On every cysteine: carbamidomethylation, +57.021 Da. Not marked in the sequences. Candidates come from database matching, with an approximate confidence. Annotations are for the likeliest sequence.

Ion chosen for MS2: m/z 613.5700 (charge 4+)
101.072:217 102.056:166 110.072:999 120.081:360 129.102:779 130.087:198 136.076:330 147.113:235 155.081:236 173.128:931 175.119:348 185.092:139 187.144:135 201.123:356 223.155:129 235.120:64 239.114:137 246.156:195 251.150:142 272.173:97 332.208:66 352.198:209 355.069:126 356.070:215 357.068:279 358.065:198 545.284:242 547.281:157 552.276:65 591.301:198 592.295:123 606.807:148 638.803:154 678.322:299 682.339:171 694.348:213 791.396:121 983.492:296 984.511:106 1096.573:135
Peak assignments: y1 +R = 175.119, y2 +P = 272.173, y4 +WS = 545.284, y5 +H = 682.339, y8 +STL = 983.492, y9 +I = 1096.573, b2 +TV = 201.123, a2 = 173.128, HTI internal = 352.198, imm(E) = 102.056, imm(H) = 110.072
Likeliest peptide: TVVTEHALHQ[+0.9840]HTISTLHWSPR - 65% / TVVTEHALHQHTISTLHWSPR with an M+1 precursor - 25%
The 1 Da shift has two readings: isotope or deamidation.
From protein: Gem-associated protein 5 (GEMIN5, Q8TEQ6)
Species: Homo sapiens

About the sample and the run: Sampled organism(s): Homo sapiens. Sample details: material: fibroblast cells; treatment: interleukin 1-beta; extract: nuclear protein fraction; method: data-dependent LC-MS/MS, Q Exactive, label-free. Protease used: trypsin. MS2 fragmentation method: HCD.